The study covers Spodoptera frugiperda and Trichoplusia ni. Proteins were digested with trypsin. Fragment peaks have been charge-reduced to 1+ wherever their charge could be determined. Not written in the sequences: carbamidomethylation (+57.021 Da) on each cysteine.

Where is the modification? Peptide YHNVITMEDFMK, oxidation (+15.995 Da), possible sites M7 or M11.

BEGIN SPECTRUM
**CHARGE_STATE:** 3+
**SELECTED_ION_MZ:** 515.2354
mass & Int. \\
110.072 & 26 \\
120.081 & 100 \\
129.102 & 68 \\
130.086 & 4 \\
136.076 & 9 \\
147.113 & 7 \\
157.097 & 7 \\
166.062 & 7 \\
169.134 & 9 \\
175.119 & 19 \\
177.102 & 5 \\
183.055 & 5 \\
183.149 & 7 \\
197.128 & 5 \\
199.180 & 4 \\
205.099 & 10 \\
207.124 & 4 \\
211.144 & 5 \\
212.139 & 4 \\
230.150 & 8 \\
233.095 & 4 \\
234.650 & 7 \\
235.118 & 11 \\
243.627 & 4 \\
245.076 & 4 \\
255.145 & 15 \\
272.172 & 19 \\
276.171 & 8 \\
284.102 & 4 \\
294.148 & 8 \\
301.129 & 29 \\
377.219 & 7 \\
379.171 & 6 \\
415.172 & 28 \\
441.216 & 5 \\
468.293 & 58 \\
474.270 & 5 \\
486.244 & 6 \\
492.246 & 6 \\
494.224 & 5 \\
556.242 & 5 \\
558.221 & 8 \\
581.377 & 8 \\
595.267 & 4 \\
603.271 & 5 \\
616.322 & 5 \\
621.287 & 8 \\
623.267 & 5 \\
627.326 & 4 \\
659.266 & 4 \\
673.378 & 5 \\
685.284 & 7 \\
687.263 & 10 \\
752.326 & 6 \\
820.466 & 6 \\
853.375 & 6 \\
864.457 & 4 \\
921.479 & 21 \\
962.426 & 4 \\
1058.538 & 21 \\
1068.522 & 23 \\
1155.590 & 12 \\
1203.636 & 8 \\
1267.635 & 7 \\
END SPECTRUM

y2 at 294.148, y3 at 441.216 and y5 at 685.284: consistent with M11, not with M7. The site is M11, and the peptide is written YHNVITMEDFM(ox)K.

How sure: very strong, 99%
Annotation:
ion	m/z
imm(H)	110.072
imm(F)	120.081
y1-H2O	129.102
y1-NH3	130.086
imm(Y)	136.076
y1	147.113
y2-CH4SO	230.150
y2	294.148
b2	301.129
y3-CH4SO	377.219
b3	415.172
y3	441.216
y4-CH4SO	492.246
y4	556.242
y5-CH4SO	621.287
b5	627.326
y5	685.284
y6-CH4SO	752.326
y7-CH4SO	853.375